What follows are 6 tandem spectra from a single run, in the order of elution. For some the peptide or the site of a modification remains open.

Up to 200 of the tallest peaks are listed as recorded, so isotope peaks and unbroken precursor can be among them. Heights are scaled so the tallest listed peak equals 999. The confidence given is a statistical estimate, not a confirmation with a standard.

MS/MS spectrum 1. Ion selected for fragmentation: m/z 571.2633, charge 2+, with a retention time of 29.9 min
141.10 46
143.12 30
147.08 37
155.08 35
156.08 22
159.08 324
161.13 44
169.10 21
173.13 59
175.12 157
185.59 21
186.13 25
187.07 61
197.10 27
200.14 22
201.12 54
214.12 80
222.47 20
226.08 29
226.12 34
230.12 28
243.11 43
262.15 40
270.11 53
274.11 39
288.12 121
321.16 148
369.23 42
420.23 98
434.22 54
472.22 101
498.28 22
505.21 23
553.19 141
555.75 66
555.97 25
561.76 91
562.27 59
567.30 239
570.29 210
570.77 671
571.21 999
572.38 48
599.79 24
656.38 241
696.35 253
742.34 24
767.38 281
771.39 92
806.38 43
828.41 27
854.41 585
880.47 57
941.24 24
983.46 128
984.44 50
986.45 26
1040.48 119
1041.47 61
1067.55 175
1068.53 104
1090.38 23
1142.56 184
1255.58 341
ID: TGESAEFVC[Propionamide]K
Match probability: 75%
Other contenders: none of these [25%]
Ions assigned: [(159.08, "b2"), (187.07, "internal GE"), (270.11, "b3-H2O"), (274.11, "internal GES"), (288.12, "b3"), (321.16, "y2"), (420.23, "y3"), (567.30, "y4"), (696.35, "y5"), (767.38, "y6"), (854.41, "y7"), (983.46, "y8"), (1040.48, "y9")]

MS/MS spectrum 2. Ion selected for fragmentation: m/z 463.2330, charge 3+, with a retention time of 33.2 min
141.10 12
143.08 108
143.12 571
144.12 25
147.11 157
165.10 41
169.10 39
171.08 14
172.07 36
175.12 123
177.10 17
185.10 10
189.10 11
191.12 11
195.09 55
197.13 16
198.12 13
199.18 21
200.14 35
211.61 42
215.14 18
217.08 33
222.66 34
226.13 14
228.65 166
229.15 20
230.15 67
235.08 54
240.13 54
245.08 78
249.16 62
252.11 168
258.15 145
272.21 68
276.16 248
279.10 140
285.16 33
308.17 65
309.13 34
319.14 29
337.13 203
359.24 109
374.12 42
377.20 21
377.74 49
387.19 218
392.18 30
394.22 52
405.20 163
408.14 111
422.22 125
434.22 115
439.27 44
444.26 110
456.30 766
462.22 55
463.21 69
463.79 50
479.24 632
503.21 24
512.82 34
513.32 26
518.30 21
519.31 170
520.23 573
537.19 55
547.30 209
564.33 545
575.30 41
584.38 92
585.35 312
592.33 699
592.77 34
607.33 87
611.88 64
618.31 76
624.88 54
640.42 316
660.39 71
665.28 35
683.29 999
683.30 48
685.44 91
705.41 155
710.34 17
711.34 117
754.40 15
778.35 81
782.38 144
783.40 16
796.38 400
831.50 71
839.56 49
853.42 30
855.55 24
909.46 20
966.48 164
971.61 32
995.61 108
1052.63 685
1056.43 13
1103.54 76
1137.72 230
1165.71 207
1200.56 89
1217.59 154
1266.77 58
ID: [Carbamidomethyl]-INHGILYDEEK
Match probability: 90%
Cleavages seen: 10 of 10
Order not shown by the fragments: none
Ions assigned: [(143.12, "a1"), (144.12, "a1 isotope"), (147.11, "y1"), (195.09, "internal HG"), (211.61, "b3++"), (217.08, "internal DE-CO"), (245.08, "internal DE"), (252.11, "internal NH"), (258.15, "y2-H2O"), (276.16, "y2"), (279.10, "internal YD"), (285.16, "b2"), (308.17, "internal HGI"), (309.13, "internal NHG"), (374.12, "internal DEE"), (387.19, "y3-H2O"), (392.18, "internal LYD"), (394.22, "a3"), (405.20, "y3"), (408.14, "internal YDE"), (422.22, "b3"), (479.24, "b4"), (520.23, "y4"), (537.19, "internal YDEE"), (564.33, "a5"), (575.30, "b5-NH3"), (592.33, "b5"), (665.28, "y5-H2O"), (683.29, "y5"), (705.41, "b6"), (796.38, "y6"), (909.46, "y7"), (966.48, "y8"), (1103.54, "y9"), (1200.56, "y10-NH3"), (1217.59, "y10")]

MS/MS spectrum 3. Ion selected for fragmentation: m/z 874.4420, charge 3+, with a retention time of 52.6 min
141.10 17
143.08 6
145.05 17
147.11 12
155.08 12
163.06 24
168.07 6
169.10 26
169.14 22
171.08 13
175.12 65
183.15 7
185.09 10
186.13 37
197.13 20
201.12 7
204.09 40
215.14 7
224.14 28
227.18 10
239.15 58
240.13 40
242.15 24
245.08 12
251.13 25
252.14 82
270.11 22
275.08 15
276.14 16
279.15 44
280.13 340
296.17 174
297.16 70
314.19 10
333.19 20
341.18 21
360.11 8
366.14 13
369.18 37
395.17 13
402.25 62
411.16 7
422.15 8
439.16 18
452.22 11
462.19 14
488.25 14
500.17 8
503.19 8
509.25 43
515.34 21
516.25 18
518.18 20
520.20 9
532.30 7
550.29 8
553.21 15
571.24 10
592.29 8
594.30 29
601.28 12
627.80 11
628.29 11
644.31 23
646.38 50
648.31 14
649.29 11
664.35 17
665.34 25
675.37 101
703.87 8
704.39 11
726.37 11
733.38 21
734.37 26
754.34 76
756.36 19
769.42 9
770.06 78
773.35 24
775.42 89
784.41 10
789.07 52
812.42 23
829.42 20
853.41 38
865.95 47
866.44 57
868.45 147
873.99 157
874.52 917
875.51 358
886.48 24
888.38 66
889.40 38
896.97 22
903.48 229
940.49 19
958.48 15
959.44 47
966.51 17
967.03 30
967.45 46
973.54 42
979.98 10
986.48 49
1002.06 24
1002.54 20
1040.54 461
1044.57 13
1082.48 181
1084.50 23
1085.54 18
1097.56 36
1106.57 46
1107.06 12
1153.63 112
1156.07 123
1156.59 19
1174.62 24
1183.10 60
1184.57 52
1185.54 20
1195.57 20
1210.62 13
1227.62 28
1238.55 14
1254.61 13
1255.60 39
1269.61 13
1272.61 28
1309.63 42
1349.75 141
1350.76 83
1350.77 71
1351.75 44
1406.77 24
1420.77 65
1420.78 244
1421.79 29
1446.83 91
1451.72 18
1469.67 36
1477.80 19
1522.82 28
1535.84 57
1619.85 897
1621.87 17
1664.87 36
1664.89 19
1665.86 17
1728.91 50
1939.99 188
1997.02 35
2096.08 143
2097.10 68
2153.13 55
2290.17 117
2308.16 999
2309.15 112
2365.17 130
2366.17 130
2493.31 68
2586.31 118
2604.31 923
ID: [Carbamidomethyl]-QKPDGVFQEDAPVIHQEMIGGLR
Match probability: 40%
Other contenders: QKPD[Carbamidomethyl]GVFQEDAPVIHQEMIGGLR [20%]; QK[Carbamidomethyl]PDGVFQEDAPVIHQEMIGGLR [10%]; none of these [30%]
Ions assigned (first sequence): [(175.12, "y1"), (270.11, "internal PDG"), (296.17, "b2-H2O"), (297.16, "b2-NH3"), (314.19, "b2"), (341.18, "internal KPD"), (369.18, "internal PDGV"), (395.17, "internal HQE"), (402.25, "y4"), (509.25, "b4-NH3"), (515.34, "y5"), (516.25, "internal PDGVF"), (592.29, "b10-H2O++"), (601.28, "b10++"), (627.80, "b11-H2O++"), (628.29, "b11-NH3++"), (644.31, "internal PDGVFQ"), (646.38, "y6"), (664.35, "b6-H2O"), (665.34, "b6-NH3"), (675.37, "y12++"), (770.06, "y21+++"), (775.42, "y7"), (829.42, "b7"), (868.45, "prec-H2O+++"), (896.97, "y16++"), (903.48, "y8"), (979.98, "b17-NH3++"), (1040.54, "y9"), (1097.56, "y20-NH3++"), (1153.63, "y10"), (1272.61, "b11"), (1349.75, "y12"), (1350.76, "y12 isotope"), (1420.77, "y13"), (1451.72, "b13-NH3"), (1535.84, "y14"), (1664.87, "y15"), (1939.99, "y17"), (2096.08, "y19"), (2097.10, "y19 isotope"), (2290.17, "y21-H2O"), (2308.16, "y21"), (2309.15, "y21 isotope")]

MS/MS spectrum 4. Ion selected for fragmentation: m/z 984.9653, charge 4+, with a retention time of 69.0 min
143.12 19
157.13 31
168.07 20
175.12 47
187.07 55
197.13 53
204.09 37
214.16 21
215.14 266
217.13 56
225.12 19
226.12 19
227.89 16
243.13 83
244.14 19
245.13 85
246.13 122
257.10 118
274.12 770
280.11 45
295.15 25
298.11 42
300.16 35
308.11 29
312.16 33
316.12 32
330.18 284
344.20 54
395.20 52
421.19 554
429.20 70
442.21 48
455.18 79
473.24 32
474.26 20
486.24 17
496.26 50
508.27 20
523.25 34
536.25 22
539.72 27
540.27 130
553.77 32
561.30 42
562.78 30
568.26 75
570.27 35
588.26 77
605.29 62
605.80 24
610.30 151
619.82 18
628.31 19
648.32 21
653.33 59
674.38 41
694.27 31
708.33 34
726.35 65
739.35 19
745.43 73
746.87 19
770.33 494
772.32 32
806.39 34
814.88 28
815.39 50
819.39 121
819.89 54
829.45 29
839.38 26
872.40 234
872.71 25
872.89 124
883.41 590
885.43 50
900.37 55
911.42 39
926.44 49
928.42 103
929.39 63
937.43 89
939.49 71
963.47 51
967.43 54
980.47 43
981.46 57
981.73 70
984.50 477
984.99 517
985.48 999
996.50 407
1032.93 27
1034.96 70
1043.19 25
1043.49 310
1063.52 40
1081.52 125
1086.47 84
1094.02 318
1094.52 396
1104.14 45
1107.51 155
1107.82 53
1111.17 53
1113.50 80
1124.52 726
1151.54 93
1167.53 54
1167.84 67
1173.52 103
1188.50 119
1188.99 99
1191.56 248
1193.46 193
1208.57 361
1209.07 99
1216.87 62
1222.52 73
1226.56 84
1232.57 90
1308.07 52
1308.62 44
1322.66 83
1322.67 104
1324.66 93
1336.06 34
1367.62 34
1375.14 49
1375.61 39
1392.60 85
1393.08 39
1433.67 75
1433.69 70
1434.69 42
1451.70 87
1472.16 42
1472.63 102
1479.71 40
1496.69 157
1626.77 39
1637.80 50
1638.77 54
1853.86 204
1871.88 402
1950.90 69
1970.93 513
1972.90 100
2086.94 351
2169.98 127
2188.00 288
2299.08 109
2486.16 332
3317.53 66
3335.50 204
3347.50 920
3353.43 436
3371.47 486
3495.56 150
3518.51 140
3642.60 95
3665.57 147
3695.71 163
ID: EIGEATEHLTQLEADLTDVQDENFNANH[Carbamidomethyl]ALSGLER
Match probability: 35%
Other contenders: none of these [65%]
Ions assigned: [(175.12, "y1"), (215.14, "a2"), (225.12, "b2-H2O"), (243.13, "b2"), (244.14, "b2 isotope"), (298.11, "internal EAD-H2O"), (300.16, "b3"), (316.12, "internal EAD"), (429.20, "b4"), (561.30, "y5"), (605.29, "b11++"), (619.82, "y11++"), (653.33, "b12-NH3++"), (674.38, "y6"), (726.35, "b13++"), (745.43, "y7"), (806.39, "y14-NH3++"), (814.88, "y14++"), (819.39, "b15++"), (819.89, "b15++ isotope"), (872.40, "y15++"), (926.44, "b17++"), (939.49, "y8"), (980.47, "b9"), (1034.96, "y18-NH3++"), (1043.49, "y18++"), (1063.52, "b10-H2O"), (1081.52, "b10"), (1094.02, "y19++"), (1094.52, "y19++ isotope"), (1191.56, "b11-H2O"), (1322.66, "b12"), (1433.67, "b26-H2O++"), (1433.69, "b13-H2O"), (1434.69, "b13-H2O isotope"), (1451.70, "b13"), (1637.80, "b15"), (1853.86, "y16-H2O"), (1871.88, "y16"), (1970.93, "y17"), (2169.98, "y19-NH3"), (2486.16, "y22")]

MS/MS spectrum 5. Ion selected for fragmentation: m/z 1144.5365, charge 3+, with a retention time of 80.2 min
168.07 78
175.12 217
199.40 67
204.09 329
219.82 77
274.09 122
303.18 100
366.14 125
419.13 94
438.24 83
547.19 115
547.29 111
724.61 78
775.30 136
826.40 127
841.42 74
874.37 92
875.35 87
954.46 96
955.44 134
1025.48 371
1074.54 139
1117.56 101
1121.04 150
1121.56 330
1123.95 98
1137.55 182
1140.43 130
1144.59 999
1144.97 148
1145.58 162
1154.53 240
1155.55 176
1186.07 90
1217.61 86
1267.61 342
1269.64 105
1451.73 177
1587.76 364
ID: DIC[Carbamidomethyl]EEQVN[Deamidated]SLPGSITKAGDFLEANYM[Oxidation]NLQR via the M+2 peak
Match probability: 85%
Other contenders: none of these [15%]
Cleavages seen: 9 of 29
Order not shown by the fragments: D1-Q6, N8-L10, P11-F20, N24-L28
Ions assigned: [(175.12, "y1"), (303.18, "y2"), (419.13, "internal C[Carbamidomethyl]EE"), (547.19, "internal C[Carbamidomethyl]EEQ"), (775.30, "b6"), (874.37, "b7"), (954.46, "y7"), (1025.48, "y8"), (1121.04, "y20++"), (1154.53, "y9"), (1267.61, "y10"), (1269.64, "y23-H2O++")]

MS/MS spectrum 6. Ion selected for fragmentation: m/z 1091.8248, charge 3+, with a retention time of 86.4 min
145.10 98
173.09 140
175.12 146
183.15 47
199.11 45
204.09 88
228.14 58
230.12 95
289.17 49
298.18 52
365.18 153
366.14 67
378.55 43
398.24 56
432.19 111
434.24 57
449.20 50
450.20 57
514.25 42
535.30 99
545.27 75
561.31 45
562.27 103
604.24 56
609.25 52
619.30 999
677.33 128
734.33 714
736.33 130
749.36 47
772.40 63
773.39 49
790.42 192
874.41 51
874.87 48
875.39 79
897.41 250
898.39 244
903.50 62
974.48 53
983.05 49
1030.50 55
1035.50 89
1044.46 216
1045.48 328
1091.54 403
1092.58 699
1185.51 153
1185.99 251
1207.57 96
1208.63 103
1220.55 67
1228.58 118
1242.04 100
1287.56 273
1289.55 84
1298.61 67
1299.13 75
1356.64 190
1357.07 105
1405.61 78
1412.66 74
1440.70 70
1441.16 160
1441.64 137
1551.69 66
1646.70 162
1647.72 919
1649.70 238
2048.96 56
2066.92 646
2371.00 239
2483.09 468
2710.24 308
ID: TAGYGINILGMDPLSTPFDNEFYNGLC[Carbamidomethyl]NR and an aluminium ion in place of three protons (+23.958 Da), position not fixed by the fragments
Match probability: 40%
Other contenders: none of these [60%]
Ions assigned: [(145.10, "a2"), (173.09, "b2"), (175.12, "y1"), (230.12, "b3"), (289.17, "y2"), (432.19, "b5-H2O"), (449.20, "y3"), (450.20, "b5"), (545.27, "b6-H2O"), (562.27, "y4"), (619.30, "y5"), (677.33, "b7"), (772.40, "b8-H2O"), (773.39, "b8-NH3"), (790.42, "b8"), (903.50, "b9"), (1185.99, "y20++"), (1412.66, "y24++"), (1440.70, "b14"), (1441.16, "y25++"), (2371.00, "y20")]

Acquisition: The sample analysed here came from Homo sapiens. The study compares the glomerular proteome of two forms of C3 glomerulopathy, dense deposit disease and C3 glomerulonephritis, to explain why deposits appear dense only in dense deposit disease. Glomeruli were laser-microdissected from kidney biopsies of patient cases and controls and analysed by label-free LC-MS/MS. Sample details: material: laser-microdissected glomeruli (FFPE kidney biopsy); clinical group: C3 glomerulonephritis. The peptides result from digestion with trypsin.